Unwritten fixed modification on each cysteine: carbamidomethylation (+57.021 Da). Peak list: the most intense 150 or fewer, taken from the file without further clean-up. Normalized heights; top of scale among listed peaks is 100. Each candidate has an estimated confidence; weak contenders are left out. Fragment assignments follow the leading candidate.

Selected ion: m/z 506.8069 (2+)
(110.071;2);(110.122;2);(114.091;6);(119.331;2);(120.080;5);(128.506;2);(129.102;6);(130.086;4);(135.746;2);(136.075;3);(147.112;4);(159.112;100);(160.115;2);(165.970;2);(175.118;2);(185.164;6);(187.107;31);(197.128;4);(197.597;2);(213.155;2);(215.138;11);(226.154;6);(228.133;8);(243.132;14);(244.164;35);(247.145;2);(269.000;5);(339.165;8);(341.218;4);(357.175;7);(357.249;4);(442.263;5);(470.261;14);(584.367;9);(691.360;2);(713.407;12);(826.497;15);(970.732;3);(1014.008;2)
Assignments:
147.112  y1+ +K
244.164  y2+ +P
357.249  y3+ +I
584.367  y5+ +LN
713.407  y6+ +E
826.497  y7+ +I
187.107  b2+ +SV
129.102  y1-H2O+
130.086  y1-NH3+
226.154  y2-H2O+
159.112  a2+
215.138  internal-IE-CO
228.133  internal-LN
243.132  internal-IE
339.165  internal-ELN-H2O
341.218  internal-LNI
357.175  internal-ELN
470.261  internal-IELN
160.115  a2+ iso1
Peptide candidates:
1. SVIELNIPK | 0.99
Molecular formula: C46H81N11O14
Monoisotopic mass: 1011.5964 Da
Mass error: +2.8 ppm
Order taken from the database: S1-V2, L5-N6

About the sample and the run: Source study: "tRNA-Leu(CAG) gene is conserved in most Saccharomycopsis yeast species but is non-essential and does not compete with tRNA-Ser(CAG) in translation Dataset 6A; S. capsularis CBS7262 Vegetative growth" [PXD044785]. The sample comes from Saccharomycopsis capsularis. Sample details: strain: CBS7262; material: cells; time: vegetative growth, 3 days; medium: YPD agar. Digestion enzyme: trypsin. Data acquired on Q Exactive. Processing: isotope clusters collapsed and converted to charge 1; other peaks left as measured.